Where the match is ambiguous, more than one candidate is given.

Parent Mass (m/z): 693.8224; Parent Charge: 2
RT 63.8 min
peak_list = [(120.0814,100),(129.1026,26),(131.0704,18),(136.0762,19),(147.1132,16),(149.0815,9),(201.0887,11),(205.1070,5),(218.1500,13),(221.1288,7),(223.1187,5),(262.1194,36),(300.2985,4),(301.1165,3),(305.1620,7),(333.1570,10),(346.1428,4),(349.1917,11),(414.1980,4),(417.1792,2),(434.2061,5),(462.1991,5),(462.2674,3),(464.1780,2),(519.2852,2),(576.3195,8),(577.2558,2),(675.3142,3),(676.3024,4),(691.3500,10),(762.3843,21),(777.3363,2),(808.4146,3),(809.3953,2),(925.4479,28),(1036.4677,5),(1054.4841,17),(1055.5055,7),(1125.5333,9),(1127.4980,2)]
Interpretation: GGFAEYADNLMAK 0.99
PTMs: none
Molecular formula: C61H91N15O20S
Monoisotopic mass: 1385.6286 Da
Precursor mass error: +1.2 ppm
Matched intensity: 80%
Cleavages seen: 9 of 12
From protein: Rhoptry neck protein 2 (PF3D7_1452000, Q8IKV6)
Position in protein: 1605-1617
Protein's organism: Plasmodium falciparum
Residues the ladder does not order: G1-F3, N9-L10
Labelled peaks: 120.0814 = F immonium, 129.1026 = y1-H2O, 136.0762 = Y immonium, 147.1132 = y1, 201.0887 = internal-AE, 218.1500 = y2, 262.1194 = b3, 301.1165 = internal-ADN, 305.1620 = a4, 333.1570 = b4, 349.1917 = y3, 414.1980 = internal-ADNL, 434.2061 = a5, 462.1991 = b5, 464.1780 = internal-YADN, 576.3195 = y5, 691.3500 = y6, 762.3843 = y7, 925.4479 = y8, 1054.4841 = y9, 1125.5333 = y10

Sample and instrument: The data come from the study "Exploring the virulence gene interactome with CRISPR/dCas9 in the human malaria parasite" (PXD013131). Taxon: Plasmodium falciparum 3D7. The sample: strain: 3D7. Peptides were produced with trypsin as the protease. The instrument was Q Exactive HF-X, and the fragmentation method was HCD.